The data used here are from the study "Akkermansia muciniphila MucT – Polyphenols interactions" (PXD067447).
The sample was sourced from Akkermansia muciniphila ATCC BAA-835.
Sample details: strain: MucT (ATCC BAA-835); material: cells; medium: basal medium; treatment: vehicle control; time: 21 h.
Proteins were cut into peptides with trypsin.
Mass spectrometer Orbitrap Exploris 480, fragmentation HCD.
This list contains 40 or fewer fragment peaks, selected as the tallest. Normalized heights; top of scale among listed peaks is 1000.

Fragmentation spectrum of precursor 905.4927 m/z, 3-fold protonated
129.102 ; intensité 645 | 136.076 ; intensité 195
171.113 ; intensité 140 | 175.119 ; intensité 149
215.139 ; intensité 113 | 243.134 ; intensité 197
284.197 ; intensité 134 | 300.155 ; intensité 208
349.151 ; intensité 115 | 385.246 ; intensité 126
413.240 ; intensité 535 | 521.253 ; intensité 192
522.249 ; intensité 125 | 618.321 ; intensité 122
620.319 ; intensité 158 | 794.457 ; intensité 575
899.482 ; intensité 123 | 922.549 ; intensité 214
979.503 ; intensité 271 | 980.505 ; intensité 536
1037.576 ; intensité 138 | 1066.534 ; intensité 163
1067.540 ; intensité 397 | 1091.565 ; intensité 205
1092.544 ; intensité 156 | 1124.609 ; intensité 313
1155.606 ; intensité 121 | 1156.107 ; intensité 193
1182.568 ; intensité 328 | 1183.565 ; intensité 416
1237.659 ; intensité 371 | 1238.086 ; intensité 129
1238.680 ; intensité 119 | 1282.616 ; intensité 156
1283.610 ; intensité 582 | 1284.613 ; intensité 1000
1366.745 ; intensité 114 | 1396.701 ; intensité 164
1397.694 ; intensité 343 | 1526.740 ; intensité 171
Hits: {"KLYKEEAIMELELSDKPFVLYR": 0.90}
Modifications: none
Formula: C126H200N28O36S
Theoretical neutral mass: 2713.4401 Da
Cleavages seen: 9 of 21
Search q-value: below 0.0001
From protein: Ribosome hibernation promoting factor (Amuc_0999, B2UQU2)
Species: Akkermansia muciniphila
Neutral mass: 2713.456 Da
Fragment annotation: 175.119: y1, 794.457: y6, 922.549: y7, 1037.576: y8, 1124.609: y9, 1366.745: y11, 1091.565: y18^2, 1155.606: y19^2, 618.321: b10^2, 899.482: p-H2O^3, 136.076: Imm-Y, 1156.107: y19^2 iso1
Apparently also in the isolation window: IGIEITDSPYVVTNMR (2+), giving 171.113: b2, 284.197: b3, 413.240: b4, 521.253: y4, 620.319: y5, 979.503: y8, 1066.534: y9, 1282.616: y11